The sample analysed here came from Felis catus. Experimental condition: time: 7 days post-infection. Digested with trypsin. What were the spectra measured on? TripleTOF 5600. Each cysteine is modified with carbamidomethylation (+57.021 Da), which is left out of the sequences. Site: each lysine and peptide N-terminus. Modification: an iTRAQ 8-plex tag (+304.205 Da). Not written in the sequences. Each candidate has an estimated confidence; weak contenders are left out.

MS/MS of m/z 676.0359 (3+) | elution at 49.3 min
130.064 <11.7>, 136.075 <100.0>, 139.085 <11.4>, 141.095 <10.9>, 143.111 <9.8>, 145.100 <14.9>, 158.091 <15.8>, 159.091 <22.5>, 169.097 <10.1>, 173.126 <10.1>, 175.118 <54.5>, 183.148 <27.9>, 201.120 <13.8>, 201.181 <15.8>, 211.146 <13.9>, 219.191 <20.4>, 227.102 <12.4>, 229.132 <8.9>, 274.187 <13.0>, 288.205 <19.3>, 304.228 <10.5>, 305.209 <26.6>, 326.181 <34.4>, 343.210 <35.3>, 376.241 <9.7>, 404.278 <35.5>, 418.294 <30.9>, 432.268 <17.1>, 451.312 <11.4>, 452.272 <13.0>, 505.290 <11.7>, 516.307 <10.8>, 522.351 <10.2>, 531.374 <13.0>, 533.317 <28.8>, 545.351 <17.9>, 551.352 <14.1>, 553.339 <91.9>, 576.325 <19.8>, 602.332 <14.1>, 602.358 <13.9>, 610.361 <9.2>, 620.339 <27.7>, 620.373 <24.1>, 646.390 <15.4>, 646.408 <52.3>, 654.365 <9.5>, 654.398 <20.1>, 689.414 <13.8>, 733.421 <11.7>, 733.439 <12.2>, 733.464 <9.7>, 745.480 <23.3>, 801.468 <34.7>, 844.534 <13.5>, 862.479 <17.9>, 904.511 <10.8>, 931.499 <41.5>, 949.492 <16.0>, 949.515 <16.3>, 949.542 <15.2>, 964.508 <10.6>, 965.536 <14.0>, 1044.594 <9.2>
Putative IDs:
1) VESLESLYFTPIPAR	99%
PTMs: only the fixed ones
Calculated monoisotopic mass: 2025.1089 Da
Precursor mass error: -11.4 ppm
Bond coverage: 11 of 14
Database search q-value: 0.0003
Protein match: Nuclear mitotic apparatus protein 1 N-terminal hook domain-containing protein (NUMA1, A0ABI8A9V2)
Location: 1774-1788
Order not fixed by the main ion series: S3-L4, P11-I12, P13-A14
Peak labels:
y1	175.118
y3	343.210
y5	553.339
y6	654.398
y7	801.468
y8	964.508
b1	404.278
b2	533.317
b4	733.439
b5	862.479
b6	949.515
y1-NH3	158.091
y2-NH3	229.132
y3-NH3	326.181
b6-H2O	931.499
b7-H2O	1044.594
PA internal	169.097
imm Y	136.075
whole tag	305.209